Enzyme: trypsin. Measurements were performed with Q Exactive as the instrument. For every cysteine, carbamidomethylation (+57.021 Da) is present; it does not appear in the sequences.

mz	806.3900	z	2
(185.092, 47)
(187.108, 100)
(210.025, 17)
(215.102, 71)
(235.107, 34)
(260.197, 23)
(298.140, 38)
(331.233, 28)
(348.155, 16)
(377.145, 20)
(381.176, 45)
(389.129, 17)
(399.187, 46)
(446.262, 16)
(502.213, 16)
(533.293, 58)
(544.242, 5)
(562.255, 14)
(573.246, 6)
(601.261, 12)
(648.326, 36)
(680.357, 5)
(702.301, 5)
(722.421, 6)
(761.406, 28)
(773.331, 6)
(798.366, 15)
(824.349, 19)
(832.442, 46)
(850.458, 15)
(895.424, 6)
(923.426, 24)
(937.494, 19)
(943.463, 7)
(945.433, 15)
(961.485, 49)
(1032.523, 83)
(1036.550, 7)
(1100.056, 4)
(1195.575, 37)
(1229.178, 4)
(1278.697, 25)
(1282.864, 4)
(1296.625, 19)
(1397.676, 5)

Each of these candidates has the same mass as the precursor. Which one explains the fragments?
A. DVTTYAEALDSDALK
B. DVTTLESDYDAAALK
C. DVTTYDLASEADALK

Option A: DVTTYAEALDSDALK. Matched b and y ions: 13 for A, 6 for B and 8 for C.

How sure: 99%
Peak assignments: a_2 (187.11), y_10 (1032.52), b_2 (215.10), y_5 (533.29), y_9 (961.49), y_8 (832.44), b_4-H2O (399.19), b_3-H2O (298.14), y_11 (1195.58), y_6 (648.33), int(YA) (235.11), y_7 (761.41), y_3 (331.23), y_2 (260.20), y_12 (1296.63), int(DSDA) (389.13), y_4 (446.26), b_5-H2O (562.26), y_9-H2O (943.46), y_13 (1397.68)